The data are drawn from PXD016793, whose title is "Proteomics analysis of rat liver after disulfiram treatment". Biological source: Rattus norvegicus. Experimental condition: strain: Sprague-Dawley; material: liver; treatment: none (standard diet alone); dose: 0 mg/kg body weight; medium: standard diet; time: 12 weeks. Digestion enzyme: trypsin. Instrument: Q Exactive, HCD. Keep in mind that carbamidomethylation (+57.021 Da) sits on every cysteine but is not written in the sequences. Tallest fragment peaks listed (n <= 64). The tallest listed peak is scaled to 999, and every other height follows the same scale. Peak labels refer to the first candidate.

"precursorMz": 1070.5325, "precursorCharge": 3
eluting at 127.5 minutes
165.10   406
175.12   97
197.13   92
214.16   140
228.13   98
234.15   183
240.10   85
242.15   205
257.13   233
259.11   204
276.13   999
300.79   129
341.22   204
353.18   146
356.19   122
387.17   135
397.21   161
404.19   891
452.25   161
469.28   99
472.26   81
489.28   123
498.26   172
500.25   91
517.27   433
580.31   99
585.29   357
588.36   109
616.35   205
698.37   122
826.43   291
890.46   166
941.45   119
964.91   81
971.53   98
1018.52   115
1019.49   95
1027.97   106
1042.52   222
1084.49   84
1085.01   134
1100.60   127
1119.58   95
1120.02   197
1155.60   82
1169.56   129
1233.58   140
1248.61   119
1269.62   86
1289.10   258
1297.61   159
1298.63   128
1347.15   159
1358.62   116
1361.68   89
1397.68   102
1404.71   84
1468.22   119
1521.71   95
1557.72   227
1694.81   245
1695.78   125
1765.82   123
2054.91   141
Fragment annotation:
- y(2), 234.15
- y(3), 397.21
- y(4), 498.26
- y(5), 585.29
- y(6), 698.37
- y(7), 826.43
- y(8), 941.45
- y(9), 1042.52
- y(10), 1155.60
- y(11), 1269.62
- y(12), 1397.68
- y(13), 1557.72
- y(14), 1694.81
- y(15), 1765.82
- y(18), 2054.91
- y(18)²⁺, 1027.97
- y(19)²⁺, 1084.49
- y(20)²⁺, 1120.02
- y(21)²⁺, 1169.56
- y(22)²⁺, 1233.58
- y(23)²⁺, 1297.61
- y(24)²⁺, 1347.15
- b(2), 276.13
- b(3), 404.19
- b(4), 517.27
- b(5), 616.35
- b(8), 971.53
- y(23)-NH3²⁺, 1289.10
- b(2)-NH3, 259.11
- b(3)-NH3, 387.17
- b(4)-NH3, 500.25
- b(18)-NH3²⁺, 1019.49
- a(4), 489.28
- internal QL-CO, 214.16
- internal VQ, 228.13
- internal QL, 242.15
- internal QQ, 257.13
- internal QLV, 341.22
- internal VQQ, 356.19
- internal QQLV, 469.28
Leading candidate: FQQLVQQVALGTMAHCQNLTDQLSTYSK (confidence 99%)
Modifications: only the fixed ones
Elemental formula: C138H221N39O45S2
Share of listed intensity explained: 73%
Backbone bonds with an ion: 23 of 27
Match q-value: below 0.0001
Source protein: Elongation factor Ts, mitochondrial (Tsfm, Q9QYU2)
Position in protein: 133-160
Protein's organism: Rattus norvegicus